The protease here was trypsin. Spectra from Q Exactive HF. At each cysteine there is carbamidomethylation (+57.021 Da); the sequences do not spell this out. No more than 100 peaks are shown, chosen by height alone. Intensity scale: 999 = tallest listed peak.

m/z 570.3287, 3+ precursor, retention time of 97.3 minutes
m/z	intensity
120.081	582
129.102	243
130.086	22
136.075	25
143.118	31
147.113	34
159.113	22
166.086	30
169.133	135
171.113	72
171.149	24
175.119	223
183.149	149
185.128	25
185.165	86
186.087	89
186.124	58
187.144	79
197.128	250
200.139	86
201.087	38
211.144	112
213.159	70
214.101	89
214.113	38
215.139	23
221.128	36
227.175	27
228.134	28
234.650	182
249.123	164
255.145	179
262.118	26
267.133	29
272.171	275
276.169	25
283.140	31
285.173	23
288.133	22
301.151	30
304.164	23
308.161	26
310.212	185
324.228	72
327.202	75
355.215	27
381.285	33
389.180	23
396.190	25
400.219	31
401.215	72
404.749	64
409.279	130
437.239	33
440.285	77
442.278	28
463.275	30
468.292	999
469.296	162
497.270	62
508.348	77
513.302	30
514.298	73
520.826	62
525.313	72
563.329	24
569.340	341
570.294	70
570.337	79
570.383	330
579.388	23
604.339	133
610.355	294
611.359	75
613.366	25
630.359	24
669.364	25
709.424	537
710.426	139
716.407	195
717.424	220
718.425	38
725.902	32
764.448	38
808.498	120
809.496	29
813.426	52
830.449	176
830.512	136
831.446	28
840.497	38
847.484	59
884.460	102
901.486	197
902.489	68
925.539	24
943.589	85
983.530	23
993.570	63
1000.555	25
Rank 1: DGKPVLVVANFTPVPR
ID confidence: 99%
Mods: none
Calculated monoisotopic mass: 1707.9672 Da
Cleavages seen: 12 of 15
Observed mass: 1707.964 Da
Order taken from the database: D1-K3, P4-V5
Explained peaks: {"120.08": "F immonium", "143.12": "VA-CO internal", "169.13": "PV-CO internal", "171.11": "VA internal", "175.12": "y(1)", "185.17": "VL-CO internal", "186.09": "AN internal", "186.12": "y(3)^2", "197.13": "PV internal", "213.16": "VL internal", "221.13": "FT-CO internal", "234.65": "y(4)^2", "249.12": "FT internal", "255.15": "y(2)-NH3", "262.12": "NF internal", "272.17": "y(2)", "276.17": "y(5)-H2O^2", "283.14": "b(3)-H2O", "285.17": "y(5)^2", "301.15": "b(3)", "310.21": "PVL internal", "355.22": "b(7)^2", "404.75": "b(8)^2", "409.28": "PVLV internal", "468.29": "y(4)", "469.30": "y(4) isotope", "497.27": "b(5)", "508.35": "PVLVV internal", "579.39": "PVLVVA internal", "610.36": "b(6)", "611.36": "b(6) isotope", "709.42": "b(7)", "710.43": "b(7) isotope", "716.41": "y(6)", "808.50": "b(8)", "809.50": "b(8) isotope", "813.43": "y(7)-NH3", "830.45": "y(7)", "831.45": "y(7) isotope", "884.46": "y(8)-NH3", "901.49": "y(8)", "902.49": "y(8) isotope", "983.53": "y(9)-NH3", "993.57": "b(10)", "1000.56": "y(9)"}